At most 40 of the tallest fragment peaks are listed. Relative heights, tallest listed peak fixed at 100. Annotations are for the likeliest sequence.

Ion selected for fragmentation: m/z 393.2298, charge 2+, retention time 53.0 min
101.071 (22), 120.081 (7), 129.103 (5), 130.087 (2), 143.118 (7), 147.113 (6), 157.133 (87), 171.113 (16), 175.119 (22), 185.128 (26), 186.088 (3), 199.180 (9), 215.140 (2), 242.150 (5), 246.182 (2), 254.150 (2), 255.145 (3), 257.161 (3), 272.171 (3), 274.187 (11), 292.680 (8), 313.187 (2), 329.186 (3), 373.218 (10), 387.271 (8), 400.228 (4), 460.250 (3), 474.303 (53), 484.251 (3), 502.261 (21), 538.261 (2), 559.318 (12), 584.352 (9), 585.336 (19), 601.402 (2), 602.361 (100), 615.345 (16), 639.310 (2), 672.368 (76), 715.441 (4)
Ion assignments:
y1 175.119
y2 272.171
y3 373.218
y4 502.261
y5 615.345
y6 672.368
b2 171.113
y2-NH3 255.145
y4-H2O 484.251
a2 143.118
Likeliest peptide: IGLETPR (99%)
Formula: C34H60N10O11; Monoisotopic mass: 784.4443 Da; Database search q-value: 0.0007; Order taken from the database: none

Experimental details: The protease here was trypsin. Instrument used: Orbitrap Exploris 480. Fragmentation used: HCD.